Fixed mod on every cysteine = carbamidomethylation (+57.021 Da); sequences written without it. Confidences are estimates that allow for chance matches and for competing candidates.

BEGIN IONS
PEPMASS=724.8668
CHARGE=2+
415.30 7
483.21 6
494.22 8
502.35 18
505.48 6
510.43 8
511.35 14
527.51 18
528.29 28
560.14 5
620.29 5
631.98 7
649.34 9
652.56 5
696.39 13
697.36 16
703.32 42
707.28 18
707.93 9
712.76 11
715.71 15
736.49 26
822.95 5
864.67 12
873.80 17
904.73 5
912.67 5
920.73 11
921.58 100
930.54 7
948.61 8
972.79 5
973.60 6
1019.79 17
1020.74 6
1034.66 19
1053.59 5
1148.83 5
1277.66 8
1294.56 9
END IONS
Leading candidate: ADNNLGQSFSFIK[Label:13C(6)15N(2)]
Assignment confidence: 0.99
Other possibilities: nothing close
Chemical formula: C58[13C]6H97N15[15N]2O21
Precursor mass error: +0.2 ppm
Explained intensity: 56%
Order taken from the database: A1-D2, N4-L5, S10-I12
Annotation:
- 502.35: y4
- 510.43: b5-H2O
- 511.35: b5-NH3
- 528.29: b5
- 631.98: y11++
- 649.34: y5
- 696.39: b7-NH3
- 715.71: prec-H2O++
- 736.49: y6
- 864.67: y7
- 904.73: y8-NH3
- 921.58: y8
- 930.54: b9-NH3
- 1034.66: y9 or b10
- 1148.83: y10
- 1277.66: b12-NH3
- 1294.56: b12

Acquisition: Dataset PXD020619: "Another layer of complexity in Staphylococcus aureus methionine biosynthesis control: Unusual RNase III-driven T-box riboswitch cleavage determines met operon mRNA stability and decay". Source organism: Staphylococcus aureus subsp. aureus str. Newman. Sample details: strain: Newman; material: cells; medium: chemically defined medium without methionine; treatment: methionine addition after methionine deprivation; dose: 10 mM methionine. Proteolysis: trypsin. The fragment scans are low resolution (about ±0.5 m/z).